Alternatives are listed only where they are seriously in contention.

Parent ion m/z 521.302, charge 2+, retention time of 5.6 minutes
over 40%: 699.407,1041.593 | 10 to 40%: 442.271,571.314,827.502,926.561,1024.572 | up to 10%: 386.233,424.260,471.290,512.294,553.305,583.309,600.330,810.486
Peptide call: DVKKEPLGR, 99%
Monoisotopic mass: 1040.5978 Da
Protein match: Transcription factor MafB (MAFB, Q9Y5Q3)
Protein positions: 30-38
Species: Homo sapiens
Neutral mass: 1040.589 Da
Annotated peaks:
386.23  internal KKE
424.26  y4-H2O
442.27  y4
471.29  b4
512.29  precursor-H2O++
553.31  y5-H2O
571.31  y5
583.31  b5-NH3
600.33  b5
699.41  y6
827.50  y7
926.56  y8
1041.59  precursor

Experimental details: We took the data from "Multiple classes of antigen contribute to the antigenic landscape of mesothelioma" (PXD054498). The material is from Homo sapiens. Recorded for this sample: material: pleural effusion cells; clinical group: epithelioid malignant pleural mesothelioma; extract: HLA class I peptides (W6/32 immunoprecipitation). Sample preparation did not include digestion with a protease. These spectra were measured on Bruker Daltonics timsTOF series.